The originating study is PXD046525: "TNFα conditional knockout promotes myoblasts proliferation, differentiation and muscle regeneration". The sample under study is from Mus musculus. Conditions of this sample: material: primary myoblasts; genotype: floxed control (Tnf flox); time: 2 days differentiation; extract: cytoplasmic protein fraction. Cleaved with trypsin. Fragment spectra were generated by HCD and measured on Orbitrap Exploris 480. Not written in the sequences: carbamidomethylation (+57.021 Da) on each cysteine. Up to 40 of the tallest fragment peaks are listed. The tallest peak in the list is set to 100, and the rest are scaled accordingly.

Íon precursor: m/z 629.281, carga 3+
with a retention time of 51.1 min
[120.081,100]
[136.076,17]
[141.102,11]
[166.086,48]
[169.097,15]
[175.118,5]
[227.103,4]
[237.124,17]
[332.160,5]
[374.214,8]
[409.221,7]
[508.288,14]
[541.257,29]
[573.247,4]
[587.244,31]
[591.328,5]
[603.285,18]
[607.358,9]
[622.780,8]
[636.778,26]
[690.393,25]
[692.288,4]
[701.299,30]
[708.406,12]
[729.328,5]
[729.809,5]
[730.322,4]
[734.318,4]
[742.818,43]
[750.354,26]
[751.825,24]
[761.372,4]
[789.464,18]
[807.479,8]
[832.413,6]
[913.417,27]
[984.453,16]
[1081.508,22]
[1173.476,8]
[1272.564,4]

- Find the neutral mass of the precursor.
  1884.821 Da, which is the difference m/z − 1.00728 multiplied by 3.

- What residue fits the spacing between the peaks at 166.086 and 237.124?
  They sit 71.038 apart, and that matches alanine (A) (residue mass 71.037).

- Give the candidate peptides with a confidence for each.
  PEEVHHGEEEVETFAF - very high

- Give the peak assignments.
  [(166.086, "y1"), (237.124, "y2"), (227.103, "b2"), (729.328, "b6"), (1173.476, "b10"), (587.244, "b10++"), (636.778, "b11++"), (701.299, "b12++"), (751.825, "b13++"), (692.288, "b12-H2O++"), (742.818, "b13-H2O++"), (120.081, "F immonium")]